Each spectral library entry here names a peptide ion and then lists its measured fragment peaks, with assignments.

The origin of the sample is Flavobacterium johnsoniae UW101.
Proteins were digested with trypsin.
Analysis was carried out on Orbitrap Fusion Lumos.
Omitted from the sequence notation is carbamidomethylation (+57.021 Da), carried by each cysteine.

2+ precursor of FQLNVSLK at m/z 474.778
#1 m_z: 104.513 rel: 0.02
#2 m_z: 118.775 rel: 0.02
#3 m_z: 119.489 rel: 0.03
#4 m_z: 120.080 rel: 1.00 annotation: F immonium
#5 m_z: 123.864 rel: 0.03
#6 m_z: 125.166 rel: 0.03
#7 m_z: 129.102 rel: 0.11 annotation: y1-H2O
#8 m_z: 130.086 rel: 0.04 annotation: y1-NH3
#9 m_z: 131.197 rel: 0.03
#10 m_z: 136.075 rel: 0.05
#11 m_z: 147.112 rel: 0.13 annotation: y1
#12 m_z: 149.295 rel: 0.03
#13 m_z: 165.102 rel: 0.31
#14 m_z: 165.778 rel: 0.03
#15 m_z: 178.210 rel: 0.04
#16 m_z: 185.129 rel: 0.03
#17 m_z: 197.128 rel: 0.05
#18 m_z: 228.133 rel: 0.07 annotation: int(LN)
#19 m_z: 242.081 rel: 0.05
#20 m_z: 259.107 rel: 0.08 annotation: b2-NH3
#21 m_z: 260.196 rel: 0.07 annotation: y2
#22 m_z: 276.134 rel: 0.26 annotation: b2
#23 m_z: 280.850 rel: 0.04
#24 m_z: 283.102 rel: 0.05
#25 m_z: 309.119 rel: 0.05
#26 m_z: 327.201 rel: 0.04 annotation: int(LNV)
#27 m_z: 339.165 rel: 0.06
#28 m_z: 347.228 rel: 0.24 annotation: y3
#29 m_z: 363.168 rel: 0.04
#30 m_z: 396.222 rel: 0.05
#31 m_z: 408.994 rel: 0.04
#32 m_z: 410.238 rel: 0.04
#33 m_z: 446.294 rel: 0.06 annotation: y4
#34 m_z: 482.858 rel: 0.04
#35 m_z: 533.314 rel: 0.04
#36 m_z: 560.338 rel: 0.09 annotation: y5
#37 m_z: 622.523 rel: 0.04
#38 m_z: 673.422 rel: 0.47 annotation: y6
#39 m_z: 784.456 rel: 0.17 annotation: y7-NH3
#40 m_z: 801.481 rel: 0.06 annotation: y7
Assignment confidence: 99%

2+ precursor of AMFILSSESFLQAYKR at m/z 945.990
#1 m_z: 175.082 rel: 0.02
#2 m_z: 175.089 rel: 0.17 annotation: a2
#3 m_z: 175.118 rel: 0.15 annotation: y1
#4 m_z: 185.128 rel: 0.02
#5 m_z: 199.180 rel: 0.03 annotation: int(IL-CO)
#6 m_z: 201.123 rel: 0.02 annotation: int(LS)
#7 m_z: 203.084 rel: 0.38 annotation: b2
#8 m_z: 216.239 rel: 0.02
#9 m_z: 220.273 rel: 0.01
#10 m_z: 227.174 rel: 0.02 annotation: int(IL)
#11 m_z: 233.164 rel: 0.22 annotation: int(FI-CO)
#12 m_z: 251.120 rel: 0.03 annotation: int(MF-CO)
#13 m_z: 261.159 rel: 0.10 annotation: int(FI)
#14 m_z: 271.146 rel: 0.05
#15 m_z: 279.115 rel: 0.04 annotation: int(MF)
#16 m_z: 298.211 rel: 0.02
#17 m_z: 303.213 rel: 0.04 annotation: y2
#18 m_z: 304.114 rel: 0.02 annotation: int(SSE)
#19 m_z: 305.131 rel: 0.15
#20 m_z: 313.186 rel: 0.02 annotation: int(LQA)
#21 m_z: 316.168 rel: 0.03
#22 m_z: 350.152 rel: 0.75 annotation: b3
#23 m_z: 359.140 rel: 0.02
#24 m_z: 374.243 rel: 0.04 annotation: int(FIL)
#25 m_z: 392.198 rel: 0.04 annotation: int(MFI)
#26 m_z: 418.215 rel: 0.04
#27 m_z: 434.440 rel: 0.01
#28 m_z: 435.241 rel: 0.11 annotation: a4
#29 m_z: 445.280 rel: 0.02
#30 m_z: 449.250 rel: 0.02 annotation: y3-NH3
#31 m_z: 463.236 rel: 0.15 annotation: b4
#32 m_z: 466.276 rel: 0.05 annotation: y3
#33 m_z: 505.245 rel: 0.03
#34 m_z: 520.286 rel: 0.02 annotation: y4-NH3
#35 m_z: 531.300 rel: 0.02
#36 m_z: 537.312 rel: 0.12 annotation: y4
#37 m_z: 548.324 rel: 0.02
#38 m_z: 550.268 rel: 0.02
#39 m_z: 633.283 rel: 0.02
#40 m_z: 658.333 rel: 0.04 annotation: y11^2
#41 m_z: 665.371 rel: 0.10 annotation: y5
#42 m_z: 714.875 rel: 0.03 annotation: y12^2
#43 m_z: 720.947 rel: 0.02
#44 m_z: 771.416 rel: 0.02 annotation: y13^2
#45 m_z: 778.454 rel: 0.12 annotation: y6
#46 m_z: 925.521 rel: 0.11 annotation: y7
#47 m_z: 995.522 rel: 0.02 annotation: y8-NH3
#48 m_z: 1012.554 rel: 0.31 annotation: y8
#49 m_z: 1024.326 rel: 0.02
#50 m_z: 1141.594 rel: 0.17 annotation: y9
#51 m_z: 1165.757 rel: 0.02
#52 m_z: 1210.616 rel: 0.02 annotation: y10-H2O
#53 m_z: 1211.610 rel: 0.06 annotation: y10-NH3
#54 m_z: 1228.627 rel: 0.42 annotation: y10
#55 m_z: 1279.623 rel: 0.02
#56 m_z: 1297.652 rel: 0.06 annotation: y11-H2O
#57 m_z: 1298.640 rel: 0.10 annotation: y11-NH3
#58 m_z: 1315.658 rel: 1.00 annotation: y11
#59 m_z: 1393.413 rel: 0.02
#60 m_z: 1410.736 rel: 0.06 annotation: y12-H2O
#61 m_z: 1411.729 rel: 0.07 annotation: y12-H2O isotope
#62 m_z: 1428.742 rel: 0.67 annotation: y12
#63 m_z: 1541.825 rel: 0.13 annotation: y13
#64 m_z: 1688.893 rel: 0.04 annotation: y14
Assignment confidence: 99%

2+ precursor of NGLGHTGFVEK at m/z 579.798
#1 m_z: 110.071 rel: 0.19 annotation: H immonium
#2 m_z: 129.102 rel: 0.52 annotation: y1-H2O
#3 m_z: 130.086 rel: 0.30 annotation: y1-NH3
#4 m_z: 144.077 rel: 0.09 annotation: a2
#5 m_z: 147.113 rel: 0.48 annotation: y1
#6 m_z: 172.072 rel: 0.56 annotation: b2
#7 m_z: 186.087 rel: 0.06
#8 m_z: 195.087 rel: 0.08 annotation: int(GH)
#9 m_z: 240.135 rel: 0.17
#10 m_z: 243.108 rel: 0.06
#11 m_z: 248.160 rel: 0.08
#12 m_z: 258.145 rel: 0.29 annotation: y2-H2O
#13 m_z: 261.160 rel: 0.13
#14 m_z: 268.093 rel: 0.15
#15 m_z: 268.129 rel: 0.08 annotation: b3-NH3
#16 m_z: 276.155 rel: 0.29 annotation: y2
#17 m_z: 285.156 rel: 0.27 annotation: b3
#18 m_z: 286.104 rel: 0.07
#19 m_z: 311.172 rel: 0.20
#20 m_z: 339.166 rel: 0.14
#21 m_z: 357.141 rel: 0.09
#22 m_z: 358.152 rel: 0.07
#23 m_z: 375.224 rel: 0.10 annotation: y3
#24 m_z: 409.217 rel: 0.15 annotation: y7^2
#25 m_z: 428.720 rel: 0.16 annotation: y8-H2O^2
#26 m_z: 437.724 rel: 0.10 annotation: y8^2
#27 m_z: 446.262 rel: 0.11
#28 m_z: 451.240 rel: 0.06
#29 m_z: 470.235 rel: 0.11
#30 m_z: 494.269 rel: 0.08 annotation: y9^2
#31 m_z: 522.779 rel: 0.15 annotation: y10^2
#32 m_z: 527.771 rel: 0.16
#33 m_z: 533.297 rel: 0.07
#34 m_z: 553.768 rel: 0.08
#35 m_z: 562.279 rel: 0.13 annotation: b6-H2O
#36 m_z: 570.306 rel: 0.10
#37 m_z: 570.798 rel: 0.08 annotation: prec-H2O^2
#38 m_z: 571.288 rel: 0.26 annotation: prec-NH3^2
#39 m_z: 571.836 rel: 0.08
#40 m_z: 599.291 rel: 0.13
#41 m_z: 680.361 rel: 0.44 annotation: y6
#42 m_z: 690.321 rel: 0.37
#43 m_z: 728.336 rel: 0.11
#44 m_z: 731.393 rel: 0.41
#45 m_z: 749.339 rel: 0.07
#46 m_z: 766.366 rel: 0.07 annotation: b8-H2O
#47 m_z: 767.349 rel: 0.11 annotation: b8-NH3
#48 m_z: 784.377 rel: 0.22 annotation: b8
#49 m_z: 802.430 rel: 0.13
#50 m_z: 803.409 rel: 0.20
#51 m_z: 817.421 rel: 0.25 annotation: y7
#52 m_z: 838.425 rel: 0.06
#53 m_z: 856.434 rel: 0.14 annotation: y8-H2O
#54 m_z: 866.425 rel: 0.10 annotation: b9-NH3
#55 m_z: 870.427 rel: 0.13
#56 m_z: 874.443 rel: 1.00 annotation: y8
#57 m_z: 883.445 rel: 0.16 annotation: b9
#58 m_z: 884.434 rel: 0.16
#59 m_z: 915.504 rel: 0.08
#60 m_z: 973.540 rel: 0.06
#61 m_z: 987.531 rel: 0.09 annotation: y9
#62 m_z: 995.458 rel: 0.09 annotation: b10-NH3
#63 m_z: 1012.486 rel: 0.20 annotation: b10
#64 m_z: 1013.477 rel: 0.08
Assignment confidence: 99%